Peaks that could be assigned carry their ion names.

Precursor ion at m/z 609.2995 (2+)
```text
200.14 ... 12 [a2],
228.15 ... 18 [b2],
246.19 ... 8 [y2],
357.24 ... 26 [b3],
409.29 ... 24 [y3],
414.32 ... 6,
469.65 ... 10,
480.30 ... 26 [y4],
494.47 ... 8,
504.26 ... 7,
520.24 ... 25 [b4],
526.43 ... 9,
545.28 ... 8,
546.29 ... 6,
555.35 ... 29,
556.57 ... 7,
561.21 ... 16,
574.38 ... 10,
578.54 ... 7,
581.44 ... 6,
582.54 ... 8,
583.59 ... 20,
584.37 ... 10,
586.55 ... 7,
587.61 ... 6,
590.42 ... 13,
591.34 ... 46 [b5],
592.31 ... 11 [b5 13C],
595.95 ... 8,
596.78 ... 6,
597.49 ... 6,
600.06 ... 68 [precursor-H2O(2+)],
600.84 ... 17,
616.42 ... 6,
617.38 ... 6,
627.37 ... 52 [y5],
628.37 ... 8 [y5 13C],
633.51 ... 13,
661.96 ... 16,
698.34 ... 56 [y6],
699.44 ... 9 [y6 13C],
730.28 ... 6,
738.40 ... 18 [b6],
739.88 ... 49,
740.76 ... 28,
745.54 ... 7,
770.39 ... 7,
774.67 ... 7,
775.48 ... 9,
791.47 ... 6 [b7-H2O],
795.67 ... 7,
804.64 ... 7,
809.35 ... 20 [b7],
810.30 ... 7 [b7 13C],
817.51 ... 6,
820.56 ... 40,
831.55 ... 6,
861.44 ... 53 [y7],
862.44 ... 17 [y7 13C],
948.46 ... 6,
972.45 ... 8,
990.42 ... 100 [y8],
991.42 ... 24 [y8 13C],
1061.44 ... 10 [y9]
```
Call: (+57.02)-VAEYAFAYAR, 85%
PTMs: carbamidomethylation on the N-terminus
Monoisotopic mass: 1216.5877 Da
Share of listed intensity explained: 58%
Bond coverage: 8 of 9
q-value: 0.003
Precursor neutral mass: 1216.584 Da
Residues whose order the peaks leave open: A9-R10

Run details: The material is from Magallana gigas. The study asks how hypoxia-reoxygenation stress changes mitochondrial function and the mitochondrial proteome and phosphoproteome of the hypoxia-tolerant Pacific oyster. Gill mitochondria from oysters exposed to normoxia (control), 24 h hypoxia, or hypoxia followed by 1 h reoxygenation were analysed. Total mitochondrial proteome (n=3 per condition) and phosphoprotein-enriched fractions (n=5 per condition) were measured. Sample details: material: gill mitochondria; extract: phosphoprotein-enriched mitochondrial proteins. Digest: trypsin. MS/MS fragmentation: CID. Fragment masses are of low resolution, good to about 0.5 m/z.